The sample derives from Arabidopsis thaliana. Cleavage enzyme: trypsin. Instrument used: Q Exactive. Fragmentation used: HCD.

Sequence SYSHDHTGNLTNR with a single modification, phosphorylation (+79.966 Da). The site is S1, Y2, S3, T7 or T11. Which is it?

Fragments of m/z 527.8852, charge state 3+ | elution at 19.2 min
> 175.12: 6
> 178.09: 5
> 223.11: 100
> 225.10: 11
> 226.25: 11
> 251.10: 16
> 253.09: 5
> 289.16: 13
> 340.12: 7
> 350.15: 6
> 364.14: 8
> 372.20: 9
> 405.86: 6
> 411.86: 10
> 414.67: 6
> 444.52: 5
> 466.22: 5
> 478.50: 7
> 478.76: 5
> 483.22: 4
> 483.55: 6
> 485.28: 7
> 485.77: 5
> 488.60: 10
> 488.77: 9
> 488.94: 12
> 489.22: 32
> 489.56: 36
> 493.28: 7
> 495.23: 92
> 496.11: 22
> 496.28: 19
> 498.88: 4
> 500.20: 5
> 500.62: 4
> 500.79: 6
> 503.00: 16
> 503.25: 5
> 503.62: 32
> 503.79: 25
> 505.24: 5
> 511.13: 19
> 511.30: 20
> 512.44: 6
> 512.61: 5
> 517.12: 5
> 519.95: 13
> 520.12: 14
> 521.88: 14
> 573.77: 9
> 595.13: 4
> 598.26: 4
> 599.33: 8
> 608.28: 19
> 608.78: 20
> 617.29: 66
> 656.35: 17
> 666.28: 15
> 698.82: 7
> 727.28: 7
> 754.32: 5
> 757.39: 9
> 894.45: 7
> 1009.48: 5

On the basis of b7++ at 414.67, b9++ at 500.20 and y6 at 754.32, the site that fits is T11, not T7. T11 accounts for b6++ at 364.14, b7++ at 414.67 and b6 at 727.28, which S3 cannot do. Agreement with b2 at 251.10, b6++ at 364.14 and y11++ at 666.28 is found for T11 but not for Y2. The position is T11, as in SYSHDHTGNLT(ph)NR.

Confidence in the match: almost certain, 99%
Fragment ions:
175.12  y1 +R
289.16  y2 +N
754.32  y6
666.28  y11++
444.52  y11+++
498.88  y12+++ +Y
251.10  b2 +SY
727.28  b6
364.14  b6++
414.67  b7++ +T
500.20  b9++ +GN
372.20  y3-H3PO4
485.28  y4-H3PO4
599.33  y5-H3PO4
656.35  y6-H3PO4
757.39  y7-H3PO4
894.45  y8-H3PO4
1009.48  y9-H3PO4
505.24  y9-H3PO4++
573.77  y10-H3PO4++
617.29  y11-H3PO4++
698.82  y12-H3PO4++
598.26  b11-H3PO4++
223.11  a2
495.23  prec-H3PO4+++
521.88  prec-H2O+++
225.10  int SH
253.09  int HD
340.12  int SHD